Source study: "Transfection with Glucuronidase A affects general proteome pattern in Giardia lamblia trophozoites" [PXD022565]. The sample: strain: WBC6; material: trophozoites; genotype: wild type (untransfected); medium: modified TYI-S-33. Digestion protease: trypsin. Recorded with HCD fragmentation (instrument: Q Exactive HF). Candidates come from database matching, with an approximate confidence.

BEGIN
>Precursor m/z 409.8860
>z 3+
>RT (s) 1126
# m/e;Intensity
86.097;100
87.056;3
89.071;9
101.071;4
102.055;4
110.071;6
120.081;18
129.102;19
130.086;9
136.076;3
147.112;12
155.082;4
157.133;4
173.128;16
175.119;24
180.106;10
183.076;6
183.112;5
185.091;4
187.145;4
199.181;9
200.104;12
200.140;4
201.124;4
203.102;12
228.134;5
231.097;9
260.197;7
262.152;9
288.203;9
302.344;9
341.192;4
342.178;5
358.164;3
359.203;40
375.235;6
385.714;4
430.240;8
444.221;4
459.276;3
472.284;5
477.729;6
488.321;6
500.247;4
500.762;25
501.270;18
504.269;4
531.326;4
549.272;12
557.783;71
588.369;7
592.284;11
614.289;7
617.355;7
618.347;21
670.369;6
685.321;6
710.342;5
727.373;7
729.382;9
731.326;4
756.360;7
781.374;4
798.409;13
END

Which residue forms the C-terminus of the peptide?
The residue is arginine (R).

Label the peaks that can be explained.
86.097 is L/I immonium; 87.056 is N immonium; 175.119 is y1; 180.106 is y3++; 185.091 is int(PS); 200.140 is a2; 228.134 is b2; 262.152 is y2; 341.192 is y3-H2O; 342.178 is y3-NH3; 359.203 is y3; 430.240 is y4; 444.221 is y8++; 500.247 is int(LRDD); 500.762 is y9++; 549.272 is y10-NH3++; 557.783 is y10++; 710.342 is b6-NH3; 727.373 is b6; 731.326 is y7; 781.374 is b7-NH3; 798.409 is b7

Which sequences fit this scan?
INLRDDAAPSR, 0.99

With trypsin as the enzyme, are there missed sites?
The enzyme failed to cut after R4, giving a count of 1.

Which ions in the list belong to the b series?
b2, b6 and b7.

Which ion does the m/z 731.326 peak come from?
m/z 731.326 is identified as y7, representing the last 7 residues (DDAAPSR), charge 1+.

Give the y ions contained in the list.
y1, y2, y3, y4, y7, y8, y9 and y10.